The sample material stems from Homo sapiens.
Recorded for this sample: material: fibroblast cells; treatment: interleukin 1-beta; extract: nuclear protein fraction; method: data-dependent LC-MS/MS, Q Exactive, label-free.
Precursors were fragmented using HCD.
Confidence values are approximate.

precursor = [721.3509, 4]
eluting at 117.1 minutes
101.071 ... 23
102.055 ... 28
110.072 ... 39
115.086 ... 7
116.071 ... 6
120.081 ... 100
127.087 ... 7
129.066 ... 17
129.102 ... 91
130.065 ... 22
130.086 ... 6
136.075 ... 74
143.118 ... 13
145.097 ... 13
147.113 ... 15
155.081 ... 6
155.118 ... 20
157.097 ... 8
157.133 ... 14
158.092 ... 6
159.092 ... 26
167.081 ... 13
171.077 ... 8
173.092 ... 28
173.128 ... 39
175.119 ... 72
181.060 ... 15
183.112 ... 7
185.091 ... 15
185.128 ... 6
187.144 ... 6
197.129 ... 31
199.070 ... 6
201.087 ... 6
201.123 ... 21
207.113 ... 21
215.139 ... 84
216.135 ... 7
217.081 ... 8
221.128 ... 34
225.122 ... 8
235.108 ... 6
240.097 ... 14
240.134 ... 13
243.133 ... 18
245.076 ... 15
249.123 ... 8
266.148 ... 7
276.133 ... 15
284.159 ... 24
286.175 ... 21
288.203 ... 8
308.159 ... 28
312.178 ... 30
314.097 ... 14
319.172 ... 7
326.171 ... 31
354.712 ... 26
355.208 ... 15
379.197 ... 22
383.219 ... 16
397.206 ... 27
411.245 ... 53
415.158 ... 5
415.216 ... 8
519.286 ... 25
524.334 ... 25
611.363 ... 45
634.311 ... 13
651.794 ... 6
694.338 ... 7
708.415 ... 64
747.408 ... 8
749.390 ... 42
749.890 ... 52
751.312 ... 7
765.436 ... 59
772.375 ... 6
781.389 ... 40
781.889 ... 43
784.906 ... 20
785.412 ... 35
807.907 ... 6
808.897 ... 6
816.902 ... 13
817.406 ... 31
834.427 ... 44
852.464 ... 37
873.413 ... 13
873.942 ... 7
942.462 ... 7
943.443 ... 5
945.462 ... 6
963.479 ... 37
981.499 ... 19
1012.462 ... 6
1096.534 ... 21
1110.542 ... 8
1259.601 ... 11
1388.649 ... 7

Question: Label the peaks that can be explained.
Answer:
y1 +R 175.119
y2 +H 312.178
y3 +V 411.245
y4 +I 524.334
y5 +S 611.363
y6 +P 708.415
y6(2+) 354.712
y7 +G 765.436
y7(2+) 383.219
y8 +S 852.464
y10 +DE 1096.534
y11 +Y 1259.601
y12 +E 1388.649
b2 +LS 201.123
y1-NH3 158.092
b2-H2O 183.112
b3-H2O 284.159
a2 173.128
Q immonium 101.071
E immonium 102.055
H immonium 110.072
F immonium 120.081
Y immonium 136.075
W immonium 159.092

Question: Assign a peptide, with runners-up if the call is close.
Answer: {"LSTFQQM[+15.9949]WISKQEYDESGPSIVHR": "99%"}

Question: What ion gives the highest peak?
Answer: The ion observed at m/z 120.081 is F immonium. It represents the immonium ion of phenylalanine.

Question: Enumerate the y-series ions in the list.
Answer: y1, y2, y3, y4, y5, y6, y7, y8, y10, y11 and y12.